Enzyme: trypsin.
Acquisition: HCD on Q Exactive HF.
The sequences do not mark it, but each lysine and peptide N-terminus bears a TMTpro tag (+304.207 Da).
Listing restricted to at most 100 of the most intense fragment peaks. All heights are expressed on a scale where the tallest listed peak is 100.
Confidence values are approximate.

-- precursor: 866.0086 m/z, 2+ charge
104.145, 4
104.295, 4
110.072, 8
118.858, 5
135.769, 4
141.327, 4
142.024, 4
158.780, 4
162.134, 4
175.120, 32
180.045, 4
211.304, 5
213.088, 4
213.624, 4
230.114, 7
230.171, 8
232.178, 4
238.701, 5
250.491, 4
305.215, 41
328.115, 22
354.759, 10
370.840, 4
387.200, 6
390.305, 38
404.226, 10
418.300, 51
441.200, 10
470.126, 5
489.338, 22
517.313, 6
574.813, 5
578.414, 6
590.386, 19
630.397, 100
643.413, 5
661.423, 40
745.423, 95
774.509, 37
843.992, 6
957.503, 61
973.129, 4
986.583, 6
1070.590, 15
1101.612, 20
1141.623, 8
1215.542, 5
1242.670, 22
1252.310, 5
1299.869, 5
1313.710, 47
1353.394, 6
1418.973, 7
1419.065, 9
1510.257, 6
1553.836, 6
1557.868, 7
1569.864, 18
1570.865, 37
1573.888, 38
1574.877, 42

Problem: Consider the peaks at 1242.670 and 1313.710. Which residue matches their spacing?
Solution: The step is 71.040; alanine (A) has residue mass 71.037 and matches it.

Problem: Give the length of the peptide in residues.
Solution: The peptide is 13 residues long.

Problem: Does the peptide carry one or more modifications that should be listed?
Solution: No, nothing to report.

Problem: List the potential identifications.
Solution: IATALPDDIITQR
P(correct): 99%

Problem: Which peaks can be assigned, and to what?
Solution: 175.120 y1, 213.088 internal PD, 230.114 internal TQ, 305.215 whole tag, 328.115 internal PDD, 387.200 y3-NH3, 390.305 a1, 404.226 y3, 418.300 b1, 441.200 internal LPDD, 489.338 b2, 517.313 y4, 590.386 b3, 630.397 y5, 643.413 b4-H2O, 661.423 b4, 745.423 y6, 774.509 b5, 957.503 y8, 986.583 b7, 1070.590 y9, 1101.612 b8, 1141.623 y10, 1242.670 y11, 1313.710 y12

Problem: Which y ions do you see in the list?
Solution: y1, y3, y4, y5, y6, y8, y9, y10, y11 and y12.

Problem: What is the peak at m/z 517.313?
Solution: The signal at m/z 517.313 corresponds to y4, namely the last 4 residues (ITQR), charge 1+.

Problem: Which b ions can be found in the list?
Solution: b1, b2, b3, b4, b5, b7 and b8.

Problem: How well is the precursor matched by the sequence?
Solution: The error is +7.4 ppm, given a calculated m/z of 866.0022.